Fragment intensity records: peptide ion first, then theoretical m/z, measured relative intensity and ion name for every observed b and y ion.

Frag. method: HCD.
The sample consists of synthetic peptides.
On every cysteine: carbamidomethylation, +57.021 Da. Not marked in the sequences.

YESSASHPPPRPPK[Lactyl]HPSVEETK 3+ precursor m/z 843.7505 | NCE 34
- 884.473 [1000] = y15 2+
- 762.305 [225] = b7
- 789.399 [222] = y7
- 835.947 [197] = y14 2+
- 248.160 [171] = y2
- 293.113 [118] = b2
- 870.926 [87] = b15 2+
- 1119.069 [87] = y20 2+
- 147.113 [83] = y1
- 1141.545 [67] = b20 2+
- 1320.679 [63] = y11
- 506.246 [56] = y4
- 1012.503 [50] = b18 2+
- 953.003 [49] = y16 2+
- 1077.024 [46] = b19 2+
- 1183.590 [43] = y21 2+
- 1573.833 [39] = y13
- 380.145 [38] = b3
- 377.203 [30] = y3

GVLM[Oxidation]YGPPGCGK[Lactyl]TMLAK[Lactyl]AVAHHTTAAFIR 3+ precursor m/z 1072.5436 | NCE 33
- 1318.675 [1000] = y24 2+
- 270.181 [433] = b3
- 1294.702 [427] = y12
- 1124.596 [423] = y10
- 175.119 [421] = y1
- 916.500 [414] = y8
- 779.441 [409] = y7
- 1053.559 [368] = y9
- 417.217 [268] = b4
- 678.393 [204] = y6

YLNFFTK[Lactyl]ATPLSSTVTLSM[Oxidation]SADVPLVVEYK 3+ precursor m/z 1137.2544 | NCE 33
- 847.492 [1000] = y7
- 1158.583 [385] = b9
- 538.287 [351] = y4
- 1061.588 [305] = y9
- 310.176 [267] = y2
- 147.113 [246] = y1
- 727.366 [236] = y13 2+
- 391.198 [234] = b3
- 1219.657 [203] = y11
- 439.219 [201] = y3
- 986.498 [174] = b7
- 1132.625 [173] = y10
- 637.356 [143] = y5
- 685.334 [127] = b5

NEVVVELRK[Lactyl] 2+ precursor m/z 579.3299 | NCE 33
- 716.430 [1000] = y5
- 815.499 [892] = y6
- 244.093 [807] = b2
- 343.161 [532] = b3
- 914.567 [262] = y7
- 442.230 [86] = b4
- 1043.609 [65] = y8

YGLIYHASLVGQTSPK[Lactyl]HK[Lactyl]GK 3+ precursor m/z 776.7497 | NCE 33
- 838.478 [1000] = y6
- 925.510 [554] = y7
- 419.743 [443] = y6 2+
- 541.309 [440] = y4
- 1211.638 [424] = y10
- 1026.558 [422] = y8
- 334.176 [407] = b3
- 1117.604 [406] = b10
- 1018.536 [389] = b9
- 404.250 [271] = y3
- 859.963 [242] = y15 2+
- 1174.625 [240] = b11
- 221.092 [224] = b2
- 905.452 [218] = b8
- 747.382 [209] = b6
- 818.420 [173] = b7
- 941.495 [171] = y16 2+
- 463.259 [166] = y7 2+
- 1310.706 [153] = y11
- 147.113 [148] = y1
- 606.323 [141] = y10 2+
- 204.134 [133] = y2
- 791.433 [109] = y14 2+
- 447.260 [96] = b4
- 1302.684 [94] = b12
- 741.425 [85] = y5
- 755.915 [78] = y13 2+
- 655.857 [73] = y11 2+
- 998.037 [67] = y17 2+
- 1083.089 [56] = y19 2+
- 1510.822 [54] = y13
- 1581.859 [53] = y14

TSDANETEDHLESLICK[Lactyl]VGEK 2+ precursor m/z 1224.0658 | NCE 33
- 333.177 [1000] = y3
- 432.245 [740] = y4
- 632.361 [576] = y5
- 147.113 [557] = y1
- 1100.413 [488] = b10
- 1655.740 [290] = b15
- 1213.497 [271] = b11
- 1342.539 [240] = b12
- 304.114 [225] = b3
- 1429.571 [219] = b13
- 375.151 [204] = b4